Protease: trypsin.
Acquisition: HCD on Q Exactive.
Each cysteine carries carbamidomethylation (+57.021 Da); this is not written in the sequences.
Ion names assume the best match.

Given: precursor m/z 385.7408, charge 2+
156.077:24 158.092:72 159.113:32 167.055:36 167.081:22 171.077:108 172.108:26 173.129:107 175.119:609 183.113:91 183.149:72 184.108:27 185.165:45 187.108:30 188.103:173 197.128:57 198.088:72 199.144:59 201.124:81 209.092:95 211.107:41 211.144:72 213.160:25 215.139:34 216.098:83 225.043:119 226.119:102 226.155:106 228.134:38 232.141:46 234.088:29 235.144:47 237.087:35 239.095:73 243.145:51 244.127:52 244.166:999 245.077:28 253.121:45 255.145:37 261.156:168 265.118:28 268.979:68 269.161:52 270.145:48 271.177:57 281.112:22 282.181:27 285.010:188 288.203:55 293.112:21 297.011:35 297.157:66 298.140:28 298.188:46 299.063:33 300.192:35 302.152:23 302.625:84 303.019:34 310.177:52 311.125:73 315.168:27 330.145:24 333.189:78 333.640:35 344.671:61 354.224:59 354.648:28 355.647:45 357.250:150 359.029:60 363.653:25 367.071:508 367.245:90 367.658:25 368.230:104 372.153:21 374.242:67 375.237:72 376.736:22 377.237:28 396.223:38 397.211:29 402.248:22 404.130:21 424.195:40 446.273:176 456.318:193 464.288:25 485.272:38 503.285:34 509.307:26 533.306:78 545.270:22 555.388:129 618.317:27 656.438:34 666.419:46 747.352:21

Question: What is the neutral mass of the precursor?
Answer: 769.467 Da, which is the difference m/z − 1.00728 multiplied by 2.

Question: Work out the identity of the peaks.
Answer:
a2 188.103
b2-H2O 198.088
b2 216.098
y2-H2O 226.155
y2 244.166
int(TVV-H2O) 282.181
b3-H2O 297.157
b3-NH3 298.140
int(TVV) 300.192
b3 315.168
y3 357.250
precursor-H2O^2 376.736
b4-H2O 396.223
b4-NH3 397.211
y4 456.318
b5-H2O 509.307
y5 555.388
y6 656.438

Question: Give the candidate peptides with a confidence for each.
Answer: NTVVIPK [confident, 98%]